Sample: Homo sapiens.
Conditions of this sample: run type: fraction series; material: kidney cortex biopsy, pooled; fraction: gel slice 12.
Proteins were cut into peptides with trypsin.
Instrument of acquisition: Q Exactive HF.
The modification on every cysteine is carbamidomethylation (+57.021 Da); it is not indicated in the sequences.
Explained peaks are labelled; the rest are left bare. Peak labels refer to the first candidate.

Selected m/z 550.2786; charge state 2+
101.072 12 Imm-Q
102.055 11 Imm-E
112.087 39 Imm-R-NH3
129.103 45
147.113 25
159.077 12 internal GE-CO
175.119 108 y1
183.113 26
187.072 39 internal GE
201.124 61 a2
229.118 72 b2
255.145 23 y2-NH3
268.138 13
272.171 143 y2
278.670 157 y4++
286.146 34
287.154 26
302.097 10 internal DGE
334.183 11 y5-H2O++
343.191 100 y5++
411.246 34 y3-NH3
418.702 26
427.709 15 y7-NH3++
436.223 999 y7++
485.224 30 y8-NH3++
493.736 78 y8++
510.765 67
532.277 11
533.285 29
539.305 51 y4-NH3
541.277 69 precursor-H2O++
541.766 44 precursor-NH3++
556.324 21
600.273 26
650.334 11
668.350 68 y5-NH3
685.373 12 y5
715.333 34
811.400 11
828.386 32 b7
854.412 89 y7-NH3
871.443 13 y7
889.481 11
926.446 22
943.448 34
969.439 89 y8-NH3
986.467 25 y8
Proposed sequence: LDGEEQRPR
Assignment confidence: near certain, 99%
Precursor error: +0.8 ppm; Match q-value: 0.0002; Taxon: Homo sapiens; Precursor neutral mass: 1098.543 Da; Order not shown by the fragments: G3-E4, Q6-R7